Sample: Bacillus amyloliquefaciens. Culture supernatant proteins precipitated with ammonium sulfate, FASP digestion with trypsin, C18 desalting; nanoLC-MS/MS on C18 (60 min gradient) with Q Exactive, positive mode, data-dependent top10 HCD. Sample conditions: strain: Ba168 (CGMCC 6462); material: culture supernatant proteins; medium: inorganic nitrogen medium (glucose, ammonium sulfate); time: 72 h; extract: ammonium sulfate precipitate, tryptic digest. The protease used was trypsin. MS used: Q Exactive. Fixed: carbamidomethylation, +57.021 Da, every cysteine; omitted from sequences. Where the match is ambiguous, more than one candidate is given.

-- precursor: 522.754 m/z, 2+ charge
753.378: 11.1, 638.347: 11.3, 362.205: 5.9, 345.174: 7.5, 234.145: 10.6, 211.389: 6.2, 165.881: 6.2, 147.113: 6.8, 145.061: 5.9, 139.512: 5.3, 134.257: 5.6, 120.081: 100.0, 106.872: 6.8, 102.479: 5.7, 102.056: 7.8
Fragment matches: y1 at 147.113; y2 at 234.145; y3 at 362.205; y5 at 638.347; y6 at 753.378; b2 at 145.061; y3-NH3 at 345.174; imm. F at 120.081
Sequence: SGFDYLQSK
How sure: secure, 99%
PTMs: none
Formula: C47H69N11O16
Calculated monoisotopic mass: 1043.4924 Da
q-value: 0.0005
Precursor neutral mass: 1043.493 Da
Order not shown by the fragments: S1-G2, Y5-L6